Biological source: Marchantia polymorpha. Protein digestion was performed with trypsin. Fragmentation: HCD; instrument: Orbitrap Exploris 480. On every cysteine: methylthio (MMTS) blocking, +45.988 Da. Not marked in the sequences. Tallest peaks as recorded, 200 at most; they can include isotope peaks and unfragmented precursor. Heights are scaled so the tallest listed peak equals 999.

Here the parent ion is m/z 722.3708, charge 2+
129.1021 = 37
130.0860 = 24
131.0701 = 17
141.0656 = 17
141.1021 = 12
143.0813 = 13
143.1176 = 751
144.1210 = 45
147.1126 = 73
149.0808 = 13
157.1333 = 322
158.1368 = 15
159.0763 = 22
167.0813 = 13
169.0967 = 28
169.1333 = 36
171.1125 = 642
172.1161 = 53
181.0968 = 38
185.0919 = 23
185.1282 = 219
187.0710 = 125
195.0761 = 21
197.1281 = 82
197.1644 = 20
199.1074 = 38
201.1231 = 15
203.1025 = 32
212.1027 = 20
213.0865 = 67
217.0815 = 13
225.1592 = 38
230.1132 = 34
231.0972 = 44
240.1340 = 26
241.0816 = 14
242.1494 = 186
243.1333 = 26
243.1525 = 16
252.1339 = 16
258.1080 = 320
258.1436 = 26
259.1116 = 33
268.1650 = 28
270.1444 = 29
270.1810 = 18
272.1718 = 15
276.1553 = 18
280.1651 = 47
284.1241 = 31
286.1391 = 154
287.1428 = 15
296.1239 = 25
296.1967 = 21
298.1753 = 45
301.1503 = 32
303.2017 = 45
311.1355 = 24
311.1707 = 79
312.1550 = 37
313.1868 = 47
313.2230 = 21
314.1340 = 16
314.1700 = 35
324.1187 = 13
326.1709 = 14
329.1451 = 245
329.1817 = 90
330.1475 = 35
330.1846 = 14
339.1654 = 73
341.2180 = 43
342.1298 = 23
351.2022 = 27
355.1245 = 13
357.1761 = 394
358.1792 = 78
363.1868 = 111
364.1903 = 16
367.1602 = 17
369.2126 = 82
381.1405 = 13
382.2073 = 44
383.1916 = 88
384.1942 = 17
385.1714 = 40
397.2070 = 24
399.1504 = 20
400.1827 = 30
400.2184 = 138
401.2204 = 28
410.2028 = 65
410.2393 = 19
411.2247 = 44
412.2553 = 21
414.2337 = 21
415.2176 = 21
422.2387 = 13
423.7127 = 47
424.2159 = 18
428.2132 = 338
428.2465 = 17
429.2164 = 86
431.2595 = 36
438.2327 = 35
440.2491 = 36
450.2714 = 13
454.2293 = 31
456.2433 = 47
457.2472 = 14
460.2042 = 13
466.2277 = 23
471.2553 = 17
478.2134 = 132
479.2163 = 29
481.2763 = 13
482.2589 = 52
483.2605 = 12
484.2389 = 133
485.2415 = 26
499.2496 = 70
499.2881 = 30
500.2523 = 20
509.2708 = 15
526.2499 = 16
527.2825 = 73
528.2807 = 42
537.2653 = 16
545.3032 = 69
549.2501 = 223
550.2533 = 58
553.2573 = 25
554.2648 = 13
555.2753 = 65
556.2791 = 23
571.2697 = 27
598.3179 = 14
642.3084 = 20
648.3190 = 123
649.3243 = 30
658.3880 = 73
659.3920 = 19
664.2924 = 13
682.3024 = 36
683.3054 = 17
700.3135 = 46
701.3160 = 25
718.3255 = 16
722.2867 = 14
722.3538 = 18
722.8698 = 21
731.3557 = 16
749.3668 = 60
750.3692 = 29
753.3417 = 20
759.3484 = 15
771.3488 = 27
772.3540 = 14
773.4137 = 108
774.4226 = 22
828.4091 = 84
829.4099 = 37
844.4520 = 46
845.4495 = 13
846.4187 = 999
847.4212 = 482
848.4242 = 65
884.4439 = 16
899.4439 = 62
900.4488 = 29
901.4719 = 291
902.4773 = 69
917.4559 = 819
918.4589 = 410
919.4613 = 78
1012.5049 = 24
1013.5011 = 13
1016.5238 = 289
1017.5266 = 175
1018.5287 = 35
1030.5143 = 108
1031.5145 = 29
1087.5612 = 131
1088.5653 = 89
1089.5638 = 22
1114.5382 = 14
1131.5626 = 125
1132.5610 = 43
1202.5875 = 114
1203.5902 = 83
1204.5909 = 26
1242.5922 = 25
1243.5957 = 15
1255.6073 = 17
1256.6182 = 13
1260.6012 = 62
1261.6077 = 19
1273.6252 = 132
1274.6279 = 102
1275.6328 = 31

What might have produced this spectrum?
- AVADAVAPTVADSEK | near certain, 99%

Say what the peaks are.
129.1021 (y1-H2O), 130.0860 (y1-NH3), 141.1021 (AP-CO internal), 143.1176 (a2), 144.1210 (a2 13C), 147.1126 (y1), 159.0763 (AD-CO internal), 169.0967 (AP internal), 171.1125 (b2), 172.1161 (b2 13C), 181.0968 (PT-H2O internal), 187.0710 (AD internal), 199.1074 (PT internal), 201.1231 (TV internal), 217.0815 (SE internal), 242.1494 (b3), 243.1525 (b3 13C), 252.1339 (APT-H2O internal), 258.1080 (ADA internal), 258.1436 (y2-H2O), 259.1116 (ADA internal 13C), 268.1650 (VAP internal), 270.1444 (APT internal), 276.1553 (y2), 280.1651 (PTV-H2O internal), 286.1391 (VAD internal), 287.1428 (VAD internal 13C), 298.1753 (PTV internal), 329.1817 (a4), 330.1846 (a4 13C), 339.1654 (b4-H2O), 357.1761 (b4), 358.1792 (b4 13C), 363.1868 (y3), 364.1903 (y3 13C), 369.2126 (VAPT internal), 400.2184 (a5), 401.2204 (a5 13C), 410.2028 (b5-H2O), 423.7127 (y8(2+)), 424.2159 (y8(2+) 13C), 428.2132 (b5), 429.2164 (b5 13C), 460.2042 (y4-H2O), 478.2134 (y4), 479.2163 (y4 13C), 484.2389 (PTVAD internal), 485.2415 (PTVAD internal 13C), 499.2881 (a6), 509.2708 (b6-H2O), 527.2825 (b6), 528.2807 (b6 13C), 549.2501 (y5), 550.2533 (y5 13C), 571.2697 (PTVADS internal), 598.3179 (b7), 648.3190 (y6), 649.3243 (y6 13C), 731.3557 (y7-H2O), 749.3668 (y7), 750.3692 (y7 13C), 828.4091 (y8-H2O), 829.4099 (y8-H2O 13C), 846.4187 (y8), 847.4212 (y8 13C), 848.4242 (y8 13C2), 899.4439 (y9-H2O), 900.4488 (y9-H2O 13C), 917.4559 (y9), 918.4589 (y9 13C), 919.4613 (y9 13C2), 1016.5238 (y10), 1017.5266 (y10 13C), 1018.5287 (y10 13C2), 1087.5612 (y11), 1088.5653 (y11 13C), 1089.5638 (y11 13C2), 1202.5875 (y12), 1203.5902 (y12 13C), 1204.5909 (y12 13C2), 1255.6073 (y13-H2O), 1256.6182 (y13-H2O 13C), 1273.6252 (y13), 1274.6279 (y13 13C), 1275.6328 (y13 13C2)

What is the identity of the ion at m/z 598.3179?
For m/z 598.3179, the assignment is b7: the first 7 residues (AVADAVA), charge 1+.

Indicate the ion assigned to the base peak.
Identity of m/z 846.4187: y8 - the last 8 residues (PTVADSEK), charge 1+.

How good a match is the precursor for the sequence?
Calculated m/z: 722.3699; error: +1.2 ppm.

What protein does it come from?
Equilibrative nucleoside transporter (AXG93_2338s1160, A0A176VID0), residues 231 to 245.